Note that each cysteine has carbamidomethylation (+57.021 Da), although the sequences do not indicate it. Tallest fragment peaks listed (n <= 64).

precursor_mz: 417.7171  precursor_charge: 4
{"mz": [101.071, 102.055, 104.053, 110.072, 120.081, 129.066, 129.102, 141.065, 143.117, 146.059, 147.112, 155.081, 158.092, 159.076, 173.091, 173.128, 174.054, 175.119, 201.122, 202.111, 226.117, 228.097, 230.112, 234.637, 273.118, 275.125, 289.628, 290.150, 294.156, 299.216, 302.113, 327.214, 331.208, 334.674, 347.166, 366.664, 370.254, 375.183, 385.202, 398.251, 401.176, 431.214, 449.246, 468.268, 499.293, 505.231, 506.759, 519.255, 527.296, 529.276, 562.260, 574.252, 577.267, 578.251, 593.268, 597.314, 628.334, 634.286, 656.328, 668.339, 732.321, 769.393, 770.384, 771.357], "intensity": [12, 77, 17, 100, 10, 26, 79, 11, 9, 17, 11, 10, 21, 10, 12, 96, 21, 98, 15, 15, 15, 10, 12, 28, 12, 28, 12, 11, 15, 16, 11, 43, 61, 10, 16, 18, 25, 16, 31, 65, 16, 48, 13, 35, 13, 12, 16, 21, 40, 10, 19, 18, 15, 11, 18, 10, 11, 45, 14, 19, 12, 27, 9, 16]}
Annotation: 175.12 is y1 | 331.21 is y3 | 468.27 is y4 | 234.64 is y4²⁺ | 597.31 is y5 | 668.34 is y6 | 334.67 is y6²⁺ | 769.39 is y7 | 385.20 is y7²⁺ | 449.25 is y8²⁺ | 506.76 is y9²⁺ | 327.21 is b3 | 398.25 is b4 | 527.30 is b5 | 656.33 is b6 | 771.36 is b7 | 158.09 is y1-NH3 | 290.15 is y5-H2O²⁺ | 299.22 is a3 | 370.25 is a4 | 155.08 is TA-H2O internal | 173.09 is TA internal | 294.16 is HGV internal | 102.06 is immonium E | 110.07 is immonium H
Top candidate: RGLAEEDKTAEHGVR
Conf.: firm
Also possible: nothing close
Modifications: none; Precursor error: +0.4 ppm; Bond coverage: 11 of 14; Observed mass: 1666.839 Da

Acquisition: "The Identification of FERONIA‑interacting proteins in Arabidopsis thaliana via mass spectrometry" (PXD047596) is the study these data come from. In terms of species, the sample is from Arabidopsis thaliana. Protein cleavage by trypsin. Acquisition: HCD on Q Exactive HF-X.